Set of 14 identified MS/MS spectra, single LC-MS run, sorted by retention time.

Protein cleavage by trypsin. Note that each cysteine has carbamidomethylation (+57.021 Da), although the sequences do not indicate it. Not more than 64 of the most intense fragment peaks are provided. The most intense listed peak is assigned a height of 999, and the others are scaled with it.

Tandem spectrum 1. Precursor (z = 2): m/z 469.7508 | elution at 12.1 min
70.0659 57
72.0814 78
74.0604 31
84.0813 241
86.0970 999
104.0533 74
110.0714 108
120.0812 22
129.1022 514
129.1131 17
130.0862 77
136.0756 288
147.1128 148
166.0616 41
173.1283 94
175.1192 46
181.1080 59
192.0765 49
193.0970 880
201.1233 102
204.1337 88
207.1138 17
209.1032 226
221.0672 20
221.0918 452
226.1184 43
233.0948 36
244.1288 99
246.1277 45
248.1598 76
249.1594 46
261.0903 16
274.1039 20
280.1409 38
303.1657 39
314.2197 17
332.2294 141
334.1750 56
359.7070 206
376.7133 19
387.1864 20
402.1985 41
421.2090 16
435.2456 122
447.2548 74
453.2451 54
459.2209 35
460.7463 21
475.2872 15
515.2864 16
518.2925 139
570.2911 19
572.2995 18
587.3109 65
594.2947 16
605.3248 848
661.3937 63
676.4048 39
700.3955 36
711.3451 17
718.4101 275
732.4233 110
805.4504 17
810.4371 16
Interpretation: GYISADKGK [99%]
Measured neutral mass: 937.487 Da
Peak annotations: L/I immonium (86.10); a2 (193.10); y6 (605.32); y1-18 (129.10); b2 (221.09); Y immonium (136.08); y7 (718.41); K-17 immonium (84.08); y7^2 (359.71); y1 (147.11); y3 (332.23); y5 (518.29); int(IS) (201.12); int(DK) (244.13); int(IS-28) (173.13); y2 (204.13); y1-17 (130.09); y4 (447.25); y6-18 (587.31); b3 (334.18); int(SADK) (402.20); y6^2 (303.17); y7-18 (700.40); parent-18^2 (460.75); int(SAD) (274.10); int(ISAD) (387.19); y3-18 (314.22); b4 (421.21)

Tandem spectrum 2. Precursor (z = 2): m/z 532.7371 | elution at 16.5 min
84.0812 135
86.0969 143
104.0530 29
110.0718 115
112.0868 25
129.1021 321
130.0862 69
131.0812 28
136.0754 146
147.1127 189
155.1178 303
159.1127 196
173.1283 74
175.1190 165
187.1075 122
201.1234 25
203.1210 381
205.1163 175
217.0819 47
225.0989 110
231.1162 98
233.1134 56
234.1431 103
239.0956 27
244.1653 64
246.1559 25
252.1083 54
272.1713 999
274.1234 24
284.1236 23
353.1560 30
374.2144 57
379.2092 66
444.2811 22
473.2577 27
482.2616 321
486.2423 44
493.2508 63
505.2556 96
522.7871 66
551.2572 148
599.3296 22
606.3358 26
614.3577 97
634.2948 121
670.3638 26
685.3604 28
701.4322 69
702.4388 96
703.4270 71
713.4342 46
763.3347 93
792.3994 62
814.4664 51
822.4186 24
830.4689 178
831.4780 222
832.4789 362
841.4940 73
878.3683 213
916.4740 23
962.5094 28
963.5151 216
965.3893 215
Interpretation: VSDEEMQAR [99%]
Measured neutral mass: 1063.460 Da
Peak annotations: y8 (965.39); y7 (878.37); a2 (159.11); y1 (175.12); b2 (187.11); y5 (634.29); y4 (505.26); y6 (763.33); y3 (374.21); M immonium (104.05); y2 (246.16); R-17 immonium (112.09); b3-18 (284.12)

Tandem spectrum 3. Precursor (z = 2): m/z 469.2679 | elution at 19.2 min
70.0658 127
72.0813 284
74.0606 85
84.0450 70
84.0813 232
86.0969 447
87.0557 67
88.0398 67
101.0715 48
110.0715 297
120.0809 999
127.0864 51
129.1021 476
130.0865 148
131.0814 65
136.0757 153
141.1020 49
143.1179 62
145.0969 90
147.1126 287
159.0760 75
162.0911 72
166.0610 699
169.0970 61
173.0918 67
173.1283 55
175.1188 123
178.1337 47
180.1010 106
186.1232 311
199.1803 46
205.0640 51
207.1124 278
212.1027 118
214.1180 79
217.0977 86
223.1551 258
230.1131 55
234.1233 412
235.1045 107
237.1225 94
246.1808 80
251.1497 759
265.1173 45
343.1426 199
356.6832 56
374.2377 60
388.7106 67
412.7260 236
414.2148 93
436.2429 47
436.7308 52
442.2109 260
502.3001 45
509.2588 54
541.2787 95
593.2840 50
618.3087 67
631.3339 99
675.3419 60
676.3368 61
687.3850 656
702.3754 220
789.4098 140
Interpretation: IHPNMVVK [99%]
Measured neutral mass: 936.521 Da
Peak annotations: b2 (251.15); y6 (687.39); y1-18 (129.10); L/I immonium (86.10); H immonium (110.07); y1 (147.11); V immonium (72.08); int(PNMV) (442.21); a2 (223.16); y7^2 (412.73); K-17 immonium (84.08); int(PNM) (343.14); y1-17 (130.09); P immonium (70.07); int(PNMVV) (541.28); y2 (246.18); N immonium (87.06); b5 (593.28)

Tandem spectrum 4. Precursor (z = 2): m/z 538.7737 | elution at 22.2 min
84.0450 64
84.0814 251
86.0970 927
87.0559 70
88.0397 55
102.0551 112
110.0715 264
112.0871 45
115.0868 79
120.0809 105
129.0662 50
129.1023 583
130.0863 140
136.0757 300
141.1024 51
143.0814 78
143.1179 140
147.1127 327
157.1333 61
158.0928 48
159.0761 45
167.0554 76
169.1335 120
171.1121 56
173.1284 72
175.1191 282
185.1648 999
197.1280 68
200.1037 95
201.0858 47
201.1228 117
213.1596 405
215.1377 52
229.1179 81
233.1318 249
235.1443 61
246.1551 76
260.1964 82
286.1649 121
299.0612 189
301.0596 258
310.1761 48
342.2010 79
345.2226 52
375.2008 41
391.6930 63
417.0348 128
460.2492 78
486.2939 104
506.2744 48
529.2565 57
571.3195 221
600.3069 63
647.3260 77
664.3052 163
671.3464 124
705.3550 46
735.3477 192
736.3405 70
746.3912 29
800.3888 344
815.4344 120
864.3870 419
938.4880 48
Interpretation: LVEAGM[+15.9949]DVAR [99%]
Measured neutral mass: 1075.533 Da
Peak annotations: a2 (185.16); L/I immonium (86.10); y8 (864.39); b2 (213.16); y8-64 (800.39); y1 (175.12); y7 (735.35); y6 (664.31); y7-64 (671.35); E immonium (102.06); b3 (342.20); y4 (460.25); y2 (246.16); E-18 immonium (84.05); y6-64 (600.31); D immonium (88.04); y3 (345.22); y1-17 (158.09); R-17 immonium (112.09)

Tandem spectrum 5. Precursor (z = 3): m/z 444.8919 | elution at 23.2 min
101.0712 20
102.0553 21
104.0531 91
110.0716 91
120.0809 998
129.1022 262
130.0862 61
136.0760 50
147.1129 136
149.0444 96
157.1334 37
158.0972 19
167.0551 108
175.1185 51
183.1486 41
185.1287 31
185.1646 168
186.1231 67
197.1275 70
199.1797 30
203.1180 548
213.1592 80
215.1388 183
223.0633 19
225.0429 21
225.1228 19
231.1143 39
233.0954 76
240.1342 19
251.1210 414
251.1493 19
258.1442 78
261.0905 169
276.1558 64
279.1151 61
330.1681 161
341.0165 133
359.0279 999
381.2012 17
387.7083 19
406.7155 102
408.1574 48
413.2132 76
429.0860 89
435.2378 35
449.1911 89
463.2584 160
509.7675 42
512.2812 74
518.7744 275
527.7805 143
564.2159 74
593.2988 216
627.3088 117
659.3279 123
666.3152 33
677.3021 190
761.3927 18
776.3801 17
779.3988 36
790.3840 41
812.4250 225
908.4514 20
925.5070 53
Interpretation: FMEIGKDVHEK [99%]
Measured neutral mass: 1331.654 Da
Peak annotations: F immonium (120.08); a2 (251.12); y9-18^2 (518.77); y1-18 (129.10); y7 (812.43); y10^2 (593.30); int(ME) (261.09); y8^2 (463.26); y9^2 (527.78); y1 (147.11); y5 (627.31); y7^2 (406.72); M immonium (104.05); H immonium (110.07); y2-18 (258.14); y3 (413.21); int(ME-28) (233.10); y4 (512.28); int(GK) (186.12); y2 (276.16); b2 (279.12); y1-17 (130.09); y8 (925.51); b3 (408.16); E immonium (102.06)

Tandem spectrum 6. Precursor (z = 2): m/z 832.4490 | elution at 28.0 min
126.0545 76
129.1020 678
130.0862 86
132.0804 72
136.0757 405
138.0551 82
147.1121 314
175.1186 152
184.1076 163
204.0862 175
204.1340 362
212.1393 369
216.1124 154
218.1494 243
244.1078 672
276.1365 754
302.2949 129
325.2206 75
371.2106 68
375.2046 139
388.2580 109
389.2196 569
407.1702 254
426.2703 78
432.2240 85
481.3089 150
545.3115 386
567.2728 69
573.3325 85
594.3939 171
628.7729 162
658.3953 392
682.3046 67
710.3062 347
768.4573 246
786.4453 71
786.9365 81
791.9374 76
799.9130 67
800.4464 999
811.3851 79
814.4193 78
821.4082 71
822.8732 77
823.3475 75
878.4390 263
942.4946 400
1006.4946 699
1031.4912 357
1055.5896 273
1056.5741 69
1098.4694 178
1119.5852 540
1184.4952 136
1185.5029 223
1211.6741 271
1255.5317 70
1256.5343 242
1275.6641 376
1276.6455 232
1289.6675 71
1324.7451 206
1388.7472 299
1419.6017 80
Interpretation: M[+15.9949]KVGIIGAGTM[+15.9949]GQGIAK [99%]
Measured neutral mass: 1662.883 Da
Peak annotations: parent-64^2 (800.45); b2 (276.14); y11 (1006.49); y1-18 (129.10); y12 (1119.59); y11-64 (942.49); b6 (658.40); b5 (545.31); b2-64 (212.14); y1 (147.11); y15 (1388.75); y9 (878.44); b8-18 (768.46); y2 (218.15); b13 (1276.65); y15-64 (1324.75); b6-64 (594.39); b5-64 (481.31); b3 (375.20); y4 (388.26); y1-17 (130.09); b4 (432.22); y6 (573.33); y14 (1289.67); b8 (786.45); y8 (821.41)

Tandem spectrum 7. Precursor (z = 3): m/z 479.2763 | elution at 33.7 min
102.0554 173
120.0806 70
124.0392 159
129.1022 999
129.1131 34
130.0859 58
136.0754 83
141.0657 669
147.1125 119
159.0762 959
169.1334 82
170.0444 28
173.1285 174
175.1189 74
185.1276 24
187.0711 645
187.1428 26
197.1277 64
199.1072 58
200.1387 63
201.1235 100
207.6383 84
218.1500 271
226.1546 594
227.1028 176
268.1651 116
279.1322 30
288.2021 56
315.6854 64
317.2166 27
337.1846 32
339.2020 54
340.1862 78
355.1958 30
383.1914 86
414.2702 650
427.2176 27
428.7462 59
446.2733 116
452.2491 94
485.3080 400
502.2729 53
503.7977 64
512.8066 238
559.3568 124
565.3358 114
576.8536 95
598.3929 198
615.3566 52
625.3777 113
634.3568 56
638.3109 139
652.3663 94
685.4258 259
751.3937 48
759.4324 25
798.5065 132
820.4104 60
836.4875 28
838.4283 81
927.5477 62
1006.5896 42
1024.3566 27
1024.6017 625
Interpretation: GEPKPELSLAPVAK [99%]
Measured neutral mass: 1434.807 Da
Peak annotations: y1-18 (129.10); a2 (159.08); y4 (414.27); b2 (187.07); y10 (1024.60); int(PK) (226.15); y5 (485.31); y2 (218.15); y7 (685.43); y10^2 (512.81); y6 (598.39); int(EP) (227.10); E immonium (102.06); b6 (638.31); y8 (798.51); y1 (147.11); int(APV) (268.17); int(PKPEL) (565.34); y12^2 (625.38); y2-17 (201.12); y11^2 (576.85); int(EPKP) (452.25); int(PKPELS) (652.37); y4^2 (207.64); int(PV-28) (169.13); b8 (838.43); int(PEL) (340.19); y10-18^2 (503.80); int(PV) (197.13); y2-18 (200.14); y9 (927.55); b8-18 (820.41); int(EP-28) (199.11); y1-17 (130.09); int(APVA) (339.20); b7 (751.39); y10-18 (1006.59); int(EPK-18) (337.18); int(EPK) (355.20); int(PELS) (427.22); y3 (317.22); int(LA) (185.13)

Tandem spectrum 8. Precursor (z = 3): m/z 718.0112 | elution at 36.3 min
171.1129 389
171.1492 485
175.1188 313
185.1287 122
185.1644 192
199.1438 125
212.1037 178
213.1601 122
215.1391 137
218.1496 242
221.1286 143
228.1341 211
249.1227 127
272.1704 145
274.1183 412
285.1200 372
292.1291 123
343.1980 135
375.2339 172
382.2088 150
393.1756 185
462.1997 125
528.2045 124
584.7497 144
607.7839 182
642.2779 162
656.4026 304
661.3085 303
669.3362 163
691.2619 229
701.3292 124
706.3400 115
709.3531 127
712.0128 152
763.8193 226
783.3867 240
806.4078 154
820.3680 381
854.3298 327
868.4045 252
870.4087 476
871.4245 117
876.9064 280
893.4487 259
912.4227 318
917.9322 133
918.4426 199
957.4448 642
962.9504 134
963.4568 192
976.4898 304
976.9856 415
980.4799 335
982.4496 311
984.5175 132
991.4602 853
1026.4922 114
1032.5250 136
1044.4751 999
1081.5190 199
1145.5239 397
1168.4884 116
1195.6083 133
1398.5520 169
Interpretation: GIGTAILKDDGEKYYNEHE [99%]
Measured neutral mass: 2151.012 Da
Peak annotations: y17^2 (991.46); b2 (171.11); y13^2 (820.37); y2 (285.12); y6 (854.33); y15^2 (912.42); y17-18^2 (982.45); y17^3 (661.31); y14^2 (876.91); y5 (691.26); y12^2 (763.82); b3 (228.13); y16^2 isotope (963.46); y11 (1398.55); parent-18^3 (712.01); b5-18 (382.21); y9^2 (584.75); int(IGTA) (343.20); y16^2 (962.95); y4 (528.20); y9 (1168.49)
Probable second peptide in the scan: GSFTSSSNFM[+15.9949]SIR, 2+, precursor 718.82. Ions: y1 (175.12); b3 (292.13); y3 (375.23); b4 (393.18); y5 (669.34); y6 (783.39); y7 (870.41); y8 (957.44); y9 (1044.48); y10 (1145.52)

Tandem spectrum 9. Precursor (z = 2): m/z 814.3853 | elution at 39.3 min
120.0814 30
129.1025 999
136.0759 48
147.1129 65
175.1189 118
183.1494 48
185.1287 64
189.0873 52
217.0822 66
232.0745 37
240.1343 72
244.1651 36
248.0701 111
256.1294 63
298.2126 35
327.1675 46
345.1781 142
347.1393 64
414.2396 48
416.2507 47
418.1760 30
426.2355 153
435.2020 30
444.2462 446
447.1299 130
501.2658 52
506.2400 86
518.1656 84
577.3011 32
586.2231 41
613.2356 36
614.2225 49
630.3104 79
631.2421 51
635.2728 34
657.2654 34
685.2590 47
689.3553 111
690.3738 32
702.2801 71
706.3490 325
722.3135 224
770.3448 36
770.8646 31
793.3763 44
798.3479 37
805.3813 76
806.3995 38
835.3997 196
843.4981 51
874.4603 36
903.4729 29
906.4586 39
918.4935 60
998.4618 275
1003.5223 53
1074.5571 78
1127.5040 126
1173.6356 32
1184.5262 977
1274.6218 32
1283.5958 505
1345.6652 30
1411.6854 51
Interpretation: SEKVGEYISEAMER [99%]
Measured neutral mass: 1626.756 Da
Peak annotations: y10 (1184.53); y11 (1283.60); b4 (444.25); y12^2 (706.35); y8 (998.46); y6 (722.31); y7 (835.40); b4-18 (426.24); b3 (345.18); y9 (1127.50); y1 (175.12); y4 (506.24); b6 (630.31); parent-18^2 (805.38); b2 (217.08); b5 (501.27); a2 (189.09); y12 (1411.69); Y immonium (136.08); a4 (416.25); b3-18 (327.17); b7 (793.38); b8 (906.46); y13^2 (770.86); y3 (435.20); y3-17 (418.18)

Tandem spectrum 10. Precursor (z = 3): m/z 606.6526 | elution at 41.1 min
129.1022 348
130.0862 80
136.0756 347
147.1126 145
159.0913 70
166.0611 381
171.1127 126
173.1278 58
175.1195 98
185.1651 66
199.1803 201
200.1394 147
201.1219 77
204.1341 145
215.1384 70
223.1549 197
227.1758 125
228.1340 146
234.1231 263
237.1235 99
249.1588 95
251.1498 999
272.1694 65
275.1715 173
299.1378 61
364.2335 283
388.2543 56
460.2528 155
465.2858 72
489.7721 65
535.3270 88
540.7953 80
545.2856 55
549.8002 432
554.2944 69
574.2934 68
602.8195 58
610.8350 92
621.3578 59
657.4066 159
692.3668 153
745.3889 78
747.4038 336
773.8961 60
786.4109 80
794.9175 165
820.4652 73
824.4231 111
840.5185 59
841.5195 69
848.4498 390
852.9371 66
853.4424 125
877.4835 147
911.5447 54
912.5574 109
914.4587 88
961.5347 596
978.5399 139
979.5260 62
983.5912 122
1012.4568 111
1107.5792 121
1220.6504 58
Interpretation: LGTYYLETGYGIRPSK [99%]
Measured neutral mass: 1816.936 Da
Peak annotations: y1-18 (129.10); Y immonium (136.08); y6 (657.41); y12^2 (692.37); y8 (877.48); y1 (147.11); y9 (978.54); b2 (171.11); y15^2 isotope (853.44); y10 (1107.58); y14^2 (824.42); y11^2 (610.84); y1-17 (130.09); y7 (820.47); y10^2 (554.29); y15^2 (852.94); y9^2 (489.77); y13^2 (773.90); y11 (1220.65); y10-18^2 (545.29)
Probable second peptide in the scan: IHLTPDFIAGK, 2+, precursor 606.34. Ions: y2 (204.13); b2 (251.15); y3 (275.17); b3 (364.23); y4 (388.25); y5 (535.33); y7 (747.40); y8 (848.45); y9 (961.53)

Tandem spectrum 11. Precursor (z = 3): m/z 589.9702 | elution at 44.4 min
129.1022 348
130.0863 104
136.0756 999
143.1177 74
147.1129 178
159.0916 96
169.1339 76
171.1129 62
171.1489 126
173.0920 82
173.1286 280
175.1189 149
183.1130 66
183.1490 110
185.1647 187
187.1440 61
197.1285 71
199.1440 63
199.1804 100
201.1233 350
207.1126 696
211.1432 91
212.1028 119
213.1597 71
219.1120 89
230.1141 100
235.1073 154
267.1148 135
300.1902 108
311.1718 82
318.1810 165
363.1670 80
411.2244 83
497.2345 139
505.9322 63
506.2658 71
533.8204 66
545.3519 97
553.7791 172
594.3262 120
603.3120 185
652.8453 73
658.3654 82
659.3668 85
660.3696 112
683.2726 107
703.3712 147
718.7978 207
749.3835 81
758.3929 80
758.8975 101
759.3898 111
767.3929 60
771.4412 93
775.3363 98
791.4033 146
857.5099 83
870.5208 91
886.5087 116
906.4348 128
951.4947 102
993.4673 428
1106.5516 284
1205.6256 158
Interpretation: AYQTVVLSDMDELRK [99%]
Measured neutral mass: 1766.889 Da
Peak annotations: Y immonium (136.08); a2 (207.11); y8 (993.47); int(TV) (201.12); y1-18 (129.10); y9 (1106.55); int(TV-28) (173.13); int(VL-28) (185.16); y10^2 (603.31); y1 (147.11); y9^2 (553.78); y10 (1205.63); b2 (235.11); y12^2 (703.37); y6 (791.40); y8^2 (497.23); y7 (906.43); int(VV-28) (171.15); int(QT-18) (212.10); y5 (660.37); int(TVV) (300.19); y1-17 (130.09); y13-17^2 (758.90); int(QT) (230.11); y13-18^2 (758.39); b3 (363.17); y11^2 (652.85); int(VL) (213.16); int(TV-18) (183.11); int(VV) (199.14); y13^2 (767.39)

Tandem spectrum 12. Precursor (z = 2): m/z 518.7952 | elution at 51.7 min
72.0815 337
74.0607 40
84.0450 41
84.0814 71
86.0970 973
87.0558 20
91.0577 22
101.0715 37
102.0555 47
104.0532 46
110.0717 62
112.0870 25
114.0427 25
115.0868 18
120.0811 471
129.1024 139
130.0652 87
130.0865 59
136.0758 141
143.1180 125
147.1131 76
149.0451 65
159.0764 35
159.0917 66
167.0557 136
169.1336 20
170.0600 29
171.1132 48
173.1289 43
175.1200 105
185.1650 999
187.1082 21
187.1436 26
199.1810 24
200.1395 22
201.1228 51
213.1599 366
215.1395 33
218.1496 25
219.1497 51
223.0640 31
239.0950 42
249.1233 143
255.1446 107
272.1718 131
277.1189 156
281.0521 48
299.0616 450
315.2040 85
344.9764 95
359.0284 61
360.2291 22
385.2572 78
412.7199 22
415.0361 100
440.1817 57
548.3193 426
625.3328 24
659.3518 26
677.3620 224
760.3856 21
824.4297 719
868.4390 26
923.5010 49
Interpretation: LVFEYLPR [99%]
Measured neutral mass: 1035.576 Da
Peak annotations: a2 (185.17); L/I immonium (86.10); y6 (824.43); F immonium (120.08); y4 (548.32); b2 (213.16); V immonium (72.08); y5 (677.36); int(FE) (277.12); int(FE-28) (249.12); Y immonium (136.08); y2 (272.17); y2-17 (255.14); y1 (175.12); y3 (385.26); int(FEY) (440.18); y7 (923.50); E immonium (102.06); E-18 immonium (84.05); y5-18 (659.35); R-17 immonium (112.09); y6^2 (412.72); b3 (360.23)

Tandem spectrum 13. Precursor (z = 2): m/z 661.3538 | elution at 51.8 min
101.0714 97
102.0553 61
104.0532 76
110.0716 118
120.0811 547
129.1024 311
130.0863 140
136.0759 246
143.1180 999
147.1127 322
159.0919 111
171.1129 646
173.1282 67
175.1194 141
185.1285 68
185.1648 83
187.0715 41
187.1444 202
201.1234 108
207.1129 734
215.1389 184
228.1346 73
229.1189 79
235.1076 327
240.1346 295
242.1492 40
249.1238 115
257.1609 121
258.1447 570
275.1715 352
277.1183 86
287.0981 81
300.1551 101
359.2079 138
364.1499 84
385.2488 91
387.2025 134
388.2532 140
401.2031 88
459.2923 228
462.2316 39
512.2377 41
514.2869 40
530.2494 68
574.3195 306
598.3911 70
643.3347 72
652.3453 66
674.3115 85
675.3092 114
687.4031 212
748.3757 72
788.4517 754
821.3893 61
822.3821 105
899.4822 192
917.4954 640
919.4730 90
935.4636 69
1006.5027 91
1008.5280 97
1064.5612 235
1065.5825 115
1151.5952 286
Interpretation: GLSFETLDAIQK [99%]
Measured neutral mass: 1320.693 Da
Peak annotations: a2 (143.12); y7 (788.45); int(SF-28) (207.11); b2 (171.11); y8 (917.50); b3 (258.14); F immonium (120.08); y2 (275.17); int(SF) (235.11); y1 (147.11); y1-18 (129.10); y5 (574.32); b3-18 (240.13); y10 (1151.60); y9 (1064.56); y4 (459.29); y6 (687.40); int(TL-28) (187.14); y8-18 (899.48); int(TL) (215.14); y3 (388.25); y1-17 (130.09); b4-18 (387.20); y2-18 (257.16); int(FE-28) (249.12); int(LS) (201.12); int(LDA) (300.16); Q immonium (101.07); int(TLDA) (401.20); int(FE) (277.12); int(SFE) (364.15); int(LD) (229.12); int(AI) (185.13); int(LS-28) (173.13); parent-18^2 (652.35); E immonium (102.06); int(DA) (187.07); int(IQ) (242.15)

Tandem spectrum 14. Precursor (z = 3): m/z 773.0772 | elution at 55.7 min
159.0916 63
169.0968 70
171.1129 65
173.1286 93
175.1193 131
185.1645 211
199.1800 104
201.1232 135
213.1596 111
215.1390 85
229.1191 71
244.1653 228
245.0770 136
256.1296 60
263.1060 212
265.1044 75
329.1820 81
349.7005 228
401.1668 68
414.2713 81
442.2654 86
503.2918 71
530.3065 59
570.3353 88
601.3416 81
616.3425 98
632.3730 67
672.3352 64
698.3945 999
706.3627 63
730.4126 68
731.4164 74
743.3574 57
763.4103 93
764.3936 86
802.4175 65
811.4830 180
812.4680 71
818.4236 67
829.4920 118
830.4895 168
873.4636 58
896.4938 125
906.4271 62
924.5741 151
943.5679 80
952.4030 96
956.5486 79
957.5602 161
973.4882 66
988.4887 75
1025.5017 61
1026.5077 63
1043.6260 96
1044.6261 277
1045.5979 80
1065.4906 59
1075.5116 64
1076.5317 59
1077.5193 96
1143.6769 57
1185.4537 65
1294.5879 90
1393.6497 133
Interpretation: TGIGLPAYYNDEVIIPALQNR [90%]
Measured neutral mass: 2316.210 Da
Peak annotations: y6 (698.39); a3 (244.17); y6^2 (349.70); y7 (811.48); y8 (924.57); b13 (1393.65); y1 (175.12); b12 (1294.59); y13-17^2 (764.39); b5 (442.27); b4 (329.18); a5 (414.27); y5 (601.34); y4 (530.31)
Probable second peptide in the scan: GVDEVTIVNILTNR, 2+, precursor 771.93. Ions: b4 (401.17); y4 (503.29); y7 (829.49); y9 (1043.63)